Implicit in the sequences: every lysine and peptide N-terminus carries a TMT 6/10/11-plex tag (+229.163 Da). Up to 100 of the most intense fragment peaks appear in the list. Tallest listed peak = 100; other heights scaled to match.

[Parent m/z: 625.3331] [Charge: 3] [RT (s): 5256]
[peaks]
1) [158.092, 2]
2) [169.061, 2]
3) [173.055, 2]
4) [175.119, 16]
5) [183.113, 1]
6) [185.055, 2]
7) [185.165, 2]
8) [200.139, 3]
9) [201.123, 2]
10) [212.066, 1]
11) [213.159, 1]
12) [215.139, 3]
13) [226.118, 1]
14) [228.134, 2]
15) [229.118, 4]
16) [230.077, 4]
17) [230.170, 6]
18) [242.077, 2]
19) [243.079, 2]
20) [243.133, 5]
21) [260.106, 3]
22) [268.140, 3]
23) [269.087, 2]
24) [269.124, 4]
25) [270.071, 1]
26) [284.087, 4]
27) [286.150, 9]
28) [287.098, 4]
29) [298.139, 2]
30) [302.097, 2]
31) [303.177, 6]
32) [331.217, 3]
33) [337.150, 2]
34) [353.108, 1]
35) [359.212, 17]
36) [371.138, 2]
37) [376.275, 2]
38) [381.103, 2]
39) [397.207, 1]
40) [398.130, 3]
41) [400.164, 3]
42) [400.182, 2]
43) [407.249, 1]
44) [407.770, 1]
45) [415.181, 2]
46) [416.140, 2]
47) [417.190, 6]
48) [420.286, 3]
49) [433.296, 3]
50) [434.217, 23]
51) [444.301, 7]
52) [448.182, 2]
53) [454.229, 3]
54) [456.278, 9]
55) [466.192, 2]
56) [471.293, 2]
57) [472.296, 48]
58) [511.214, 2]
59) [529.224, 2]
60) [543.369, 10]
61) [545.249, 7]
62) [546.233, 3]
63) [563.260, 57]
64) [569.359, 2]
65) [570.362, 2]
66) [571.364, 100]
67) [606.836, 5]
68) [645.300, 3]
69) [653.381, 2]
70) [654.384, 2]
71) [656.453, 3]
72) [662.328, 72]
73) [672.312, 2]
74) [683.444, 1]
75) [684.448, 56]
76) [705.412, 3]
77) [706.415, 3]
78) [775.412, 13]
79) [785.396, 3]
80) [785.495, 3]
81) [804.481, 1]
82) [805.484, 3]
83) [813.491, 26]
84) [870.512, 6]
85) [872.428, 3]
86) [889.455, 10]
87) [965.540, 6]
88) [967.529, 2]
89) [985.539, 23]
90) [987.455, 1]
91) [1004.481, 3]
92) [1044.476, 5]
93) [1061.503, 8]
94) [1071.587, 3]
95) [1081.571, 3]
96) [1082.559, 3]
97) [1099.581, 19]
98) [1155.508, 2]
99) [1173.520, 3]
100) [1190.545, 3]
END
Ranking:
* ELVLEGDNLVEMQR	confident, 99%
Modifications: only the fixed ones | Mass error: -2.3 ppm | Matched intensity: 86% | Bonds covered: 13 of 13 | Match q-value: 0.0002 | Residues whose order the peaks leave open: none
Fragment annotation:
- y(1) +R, 175.119
- y(2) +Q, 303.177
- y(3) +M, 434.217
- y(4) +E, 563.260
- y(5) +V, 662.328
- y(6) +L, 775.412
- y(7) +N, 889.455
- y(8) +D, 1004.481
- y(9) +G, 1061.503
- y(10) +E, 1190.545
- b(1) +E, 359.212
- b(2) +L, 472.296
- b(3) +V, 571.364
- b(4) +L, 684.448
- b(5) +E, 813.491
- b(6) +G, 870.512
- b(7) +D, 985.539
- b(8) +N, 1099.581
- y(1)-NH3, 158.092
- y(2)-NH3, 286.150
- y(3)-NH3, 417.190
- y(4)-H2O, 545.249
- y(4)-NH3, 546.233
- y(5)-NH3, 645.300
- y(7)-NH3, 872.428
- y(8)-NH3, 987.455
- y(9)-NH3, 1044.476
- y(10)-NH3, 1173.520
- b(7)-H2O, 967.529
- b(8)-H2O, 1081.571
- b(8)-NH3, 1082.559
- a(1), 331.217
- a(2), 444.301
- a(3), 543.369
- a(4), 656.453
- a(5), 785.495
- a(8), 1071.587
- internal GD, 173.055
- internal LV-CO, 185.165
- internal NL-CO, 200.139
- internal VE-CO, 201.123
- internal LV, 213.159
- internal LE-CO, 215.139
- internal NL, 228.134
- internal VE, 229.118
- internal DN, 230.077
- internal LE, 243.133
- internal MQ, 260.106
- internal EGD-H2O, 284.087
- internal GDN, 287.098
- internal EGD, 302.097
- internal GDNL, 400.182
- internal LEGD, 415.181
- internal EGDN, 416.140
- tag ion, 230.170

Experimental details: This sample is of Drosophila melanogaster origin. Sample conditions: run type: fraction series; strain: w1118; material: thorax (skeletal muscle), male; mixed conditions: age 1 week and 8 weeks; fraction: 5. Protease: trypsin. The measurements used Orbitrap Fusion as the mass spectrometer and HCD for fragmentation.